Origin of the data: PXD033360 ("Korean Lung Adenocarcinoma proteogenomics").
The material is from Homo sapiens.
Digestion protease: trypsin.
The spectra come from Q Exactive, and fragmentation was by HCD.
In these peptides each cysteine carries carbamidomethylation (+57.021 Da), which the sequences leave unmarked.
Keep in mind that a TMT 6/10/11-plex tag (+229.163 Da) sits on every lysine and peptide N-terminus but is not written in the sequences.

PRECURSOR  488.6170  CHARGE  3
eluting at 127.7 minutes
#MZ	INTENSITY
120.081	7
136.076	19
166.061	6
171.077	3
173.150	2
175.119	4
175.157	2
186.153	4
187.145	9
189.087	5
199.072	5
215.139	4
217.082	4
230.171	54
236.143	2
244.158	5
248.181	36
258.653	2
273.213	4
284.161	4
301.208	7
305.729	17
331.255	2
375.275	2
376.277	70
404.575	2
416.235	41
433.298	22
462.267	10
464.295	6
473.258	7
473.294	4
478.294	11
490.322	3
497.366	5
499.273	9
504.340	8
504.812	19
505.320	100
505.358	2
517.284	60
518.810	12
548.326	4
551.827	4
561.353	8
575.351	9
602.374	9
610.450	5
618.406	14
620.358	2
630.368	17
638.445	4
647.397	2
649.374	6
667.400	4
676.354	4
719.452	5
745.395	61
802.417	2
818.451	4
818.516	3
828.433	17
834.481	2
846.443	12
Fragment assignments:
  505.320 y(2)
  376.277 y(1)
  745.395 b(5)
  517.284 b(3)
  230.171 intact tag
  416.235 b(2)
  828.433 b(6)-H2O
  630.368 b(4)
  618.406 y(3)
  846.443 b(6)
  187.145 int(TI-CO)
  499.273 b(3)-H2O
  602.374 a(4)
  301.208 b(1)
  199.072 int(DT-H2O)
  719.452 y(4)
  244.158 y(2)-H2O++
  189.087 int(DT-CO)
  217.082 int(DT)
  818.451 a(6)
  215.139 int(TI)
  273.213 a(1)
  834.481 y(5)
Candidates, best first:
- ADTIDTIEK | confident, 99%
Modified residues: only the fixed ones
Elemental formula: C58[13C]8H112N12[15N]2O22
Bond coverage: 8 of 8
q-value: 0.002
From protein: Ubiquitin carboxyl-terminal hydrolase 15 (USP15, Q9Y4E8)
Order not shown by the fragments: none